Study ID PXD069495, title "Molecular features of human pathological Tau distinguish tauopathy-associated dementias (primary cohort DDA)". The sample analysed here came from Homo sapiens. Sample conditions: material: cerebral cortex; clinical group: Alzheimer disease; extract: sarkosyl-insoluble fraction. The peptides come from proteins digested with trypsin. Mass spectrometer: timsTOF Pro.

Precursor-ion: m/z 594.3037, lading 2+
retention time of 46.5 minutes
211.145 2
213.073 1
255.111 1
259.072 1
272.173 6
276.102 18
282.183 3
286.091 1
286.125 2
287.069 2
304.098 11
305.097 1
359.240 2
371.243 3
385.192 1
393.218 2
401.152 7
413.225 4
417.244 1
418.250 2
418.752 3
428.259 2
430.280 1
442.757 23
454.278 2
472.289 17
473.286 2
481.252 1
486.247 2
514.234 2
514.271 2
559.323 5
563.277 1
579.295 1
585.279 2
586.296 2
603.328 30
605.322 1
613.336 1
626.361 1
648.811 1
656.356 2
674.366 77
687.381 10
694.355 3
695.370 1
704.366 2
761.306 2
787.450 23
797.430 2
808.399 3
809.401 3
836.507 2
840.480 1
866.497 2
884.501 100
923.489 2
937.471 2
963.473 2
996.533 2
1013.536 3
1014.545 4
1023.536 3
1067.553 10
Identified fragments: y2 at 272.173 | y3 at 371.243 | y4 at 472.289 | y5 at 603.328 | y6 at 674.366 | y7 at 787.450 | y8 at 884.501 | y8(2+) at 442.757 | y9 at 1013.536 | b2 at 304.098 | b3 at 401.152 | b4 at 514.234 | b5 at 585.279 | y4-H2O at 454.278 | y5-NH3 at 586.296 | y6-H2O at 656.356 | y8-H2O at 866.497 | y9-NH3 at 996.533 | b2-H2O at 286.091 | a2 at 276.102 | internal PI at 211.145 | internal PIA at 282.183 | internal PIAM at 413.225 | internal PIAMT at 514.271 | internal PIAMTV at 613.336
Candidate: C(pam)EPIAMTVPR, 99%
Calculated mass: 1186.5839 Da; Precursor error: +7.6 ppm; Matched intensity: 79%; Bond coverage: 8 of 9; From protein: Coronin-1A (CORO1A, P31146); Location: 345-354; Measured neutral mass: 1186.593 Da; Residues the ladder does not order: P9-R10